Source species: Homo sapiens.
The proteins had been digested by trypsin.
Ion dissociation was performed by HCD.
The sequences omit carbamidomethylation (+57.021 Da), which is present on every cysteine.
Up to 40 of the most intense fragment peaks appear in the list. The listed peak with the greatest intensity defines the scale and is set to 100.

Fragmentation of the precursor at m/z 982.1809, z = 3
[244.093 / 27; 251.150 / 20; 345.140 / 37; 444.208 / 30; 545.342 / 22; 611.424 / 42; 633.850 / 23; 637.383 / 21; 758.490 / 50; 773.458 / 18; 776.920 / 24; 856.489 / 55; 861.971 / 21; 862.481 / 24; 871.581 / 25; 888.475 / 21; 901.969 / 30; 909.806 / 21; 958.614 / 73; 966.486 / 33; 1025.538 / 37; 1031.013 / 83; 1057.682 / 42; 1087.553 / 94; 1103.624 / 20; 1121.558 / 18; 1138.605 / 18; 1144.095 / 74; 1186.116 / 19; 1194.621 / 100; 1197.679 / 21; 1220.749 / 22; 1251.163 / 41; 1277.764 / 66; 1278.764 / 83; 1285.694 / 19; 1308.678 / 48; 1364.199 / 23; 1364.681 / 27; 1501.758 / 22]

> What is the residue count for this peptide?
Number of residues: 25.

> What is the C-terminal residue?
K, lysine.

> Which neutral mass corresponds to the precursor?
Mass (neutral) 2943.521 Da, computed as (m/z − 1.00728) × 3.

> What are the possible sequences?
  VTQN[Deamidated]LTLIEESLTSEFIHDIDRELK (fairly high, 90%)

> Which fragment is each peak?
internal QN[Deamidated] 244.093; internal IH 251.150; internal TQN[Deamidated] 345.140; b4 444.208; y4 545.342; y6 773.458; y7 888.475; y15++ 901.969; y16++ 966.486; y8 1025.538; y17++ 1031.013; y18++ 1087.553; y19++ 1144.095; y20-NH3++ 1186.116; y20++ 1194.621; y21++ 1251.163; y10 1285.694; y22++ 1308.678; y23-NH3++ 1364.199; y12 1501.758

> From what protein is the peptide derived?
Pigment epithelium-derived factor (SERPINF1, P36955), residues 282 to 306.

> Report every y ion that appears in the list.
y4, y6, y7, y8, y10, y12, y15, y16, y17, y18, y19, y20, y21 and y22.

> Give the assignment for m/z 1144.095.
The peak at m/z 1144.095 is the ion y19++, which here means the last 19 residues (LIEESLTSEFIHDIDRELK), charge 2+.

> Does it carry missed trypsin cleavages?
n = 1; after R22.